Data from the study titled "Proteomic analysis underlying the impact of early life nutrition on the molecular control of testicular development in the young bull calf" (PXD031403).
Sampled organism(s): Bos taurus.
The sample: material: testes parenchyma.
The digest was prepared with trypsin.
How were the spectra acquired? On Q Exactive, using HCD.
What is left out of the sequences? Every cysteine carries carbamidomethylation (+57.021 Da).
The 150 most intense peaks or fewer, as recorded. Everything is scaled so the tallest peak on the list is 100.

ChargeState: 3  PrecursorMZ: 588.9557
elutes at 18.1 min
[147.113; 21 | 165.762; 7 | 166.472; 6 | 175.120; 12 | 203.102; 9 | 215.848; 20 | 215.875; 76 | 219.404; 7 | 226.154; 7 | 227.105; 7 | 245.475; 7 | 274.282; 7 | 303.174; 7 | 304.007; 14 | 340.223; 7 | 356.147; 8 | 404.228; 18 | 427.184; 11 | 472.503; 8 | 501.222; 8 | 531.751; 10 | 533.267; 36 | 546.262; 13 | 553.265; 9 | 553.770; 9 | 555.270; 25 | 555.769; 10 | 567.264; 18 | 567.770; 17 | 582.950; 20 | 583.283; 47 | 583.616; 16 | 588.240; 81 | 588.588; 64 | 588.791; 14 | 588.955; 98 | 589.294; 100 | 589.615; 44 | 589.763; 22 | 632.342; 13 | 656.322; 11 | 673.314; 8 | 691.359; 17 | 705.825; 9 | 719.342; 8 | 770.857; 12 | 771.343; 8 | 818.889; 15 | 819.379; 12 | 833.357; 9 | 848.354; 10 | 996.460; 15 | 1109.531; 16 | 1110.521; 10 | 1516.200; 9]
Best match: KPEEATPENHVEGTAR
How sure: confident
Chemical formula: C73H117N23O28; Intensity explained: 48%; Bonds covered: 10 of 15; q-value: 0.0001; Observed mass: 1763.845 Da; Order not shown by the fragments: E4-A5, P7-N9, G13-A15
Peaks accounted for: 175.120 = y1, 226.154 = b2, 356.147 = PEE internal, 404.228 = y4, 427.184 = PEEA internal, 533.267 = y5, 546.262 = y10-18^2, 555.270 = b5, 567.264 = b10^2, 567.770 = b10^2 iso1, 582.950 = parent-18^3, 583.283 = parent-17^3, 583.616 = parent-17^3 iso1, 588.955 = parent^3, 589.294 = parent^3 iso1, 632.342 = y6, 656.322 = b6, 705.825 = y13^2, 818.889 = y15^2, 996.460 = b9, 1109.531 = y10